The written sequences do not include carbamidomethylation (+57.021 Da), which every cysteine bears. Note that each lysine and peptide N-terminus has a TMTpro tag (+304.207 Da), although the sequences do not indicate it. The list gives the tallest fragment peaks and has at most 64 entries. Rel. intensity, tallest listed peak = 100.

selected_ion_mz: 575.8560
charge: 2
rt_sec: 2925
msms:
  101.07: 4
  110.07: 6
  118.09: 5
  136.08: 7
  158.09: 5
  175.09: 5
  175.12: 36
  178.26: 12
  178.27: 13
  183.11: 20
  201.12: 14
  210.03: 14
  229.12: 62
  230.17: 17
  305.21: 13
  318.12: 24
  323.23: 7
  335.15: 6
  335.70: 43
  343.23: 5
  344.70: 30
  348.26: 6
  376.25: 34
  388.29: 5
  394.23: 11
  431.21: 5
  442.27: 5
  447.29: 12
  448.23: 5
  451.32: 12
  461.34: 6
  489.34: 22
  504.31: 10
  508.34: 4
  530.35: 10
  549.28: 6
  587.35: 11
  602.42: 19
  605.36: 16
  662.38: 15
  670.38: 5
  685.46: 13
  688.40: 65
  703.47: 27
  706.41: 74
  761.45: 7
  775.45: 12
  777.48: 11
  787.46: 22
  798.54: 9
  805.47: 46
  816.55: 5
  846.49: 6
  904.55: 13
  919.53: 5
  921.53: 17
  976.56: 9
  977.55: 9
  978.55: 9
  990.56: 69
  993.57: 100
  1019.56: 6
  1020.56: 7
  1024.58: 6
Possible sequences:
1. AIITICR, probability 0.90
Modifications: only the fixed ones | Elemental formula: C44[13C]7H92N12[15N]2O13S | Calculated monoisotopic mass: 1149.6865 Da | Precursor mass error: +9.5 ppm | Backbone bonds with an ion: 6 of 6 | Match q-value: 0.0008 | Protein match: Small ribosomal subunit protein uS5m (Mrps5, Q99N87) | Taxon: Mus musculus | Neutral mass: 1149.697 Da | Order not fixed by the main ion series: none
Peak assignments:
  175.12 y1
  335.15 y2
  448.23 y3
  549.28 y4
  775.45 y6
  376.25 b1
  489.34 b2
  602.42 b3
  703.47 b4
  816.55 b5
  158.09 y1-NH3
  318.12 y2-NH3
  431.21 y3-NH3
  685.46 b4-H2O
  798.54 b5-H2O
  348.26 a1
  461.34 a2
  305.21 intact tag

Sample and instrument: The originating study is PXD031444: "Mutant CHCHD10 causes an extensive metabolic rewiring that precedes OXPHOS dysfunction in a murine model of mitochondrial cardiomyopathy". The sample derives from Mus musculus. Experimental condition: material: heart. Digest: trypsin. These are HCD spectra acquired on Orbitrap Fusion Lumos.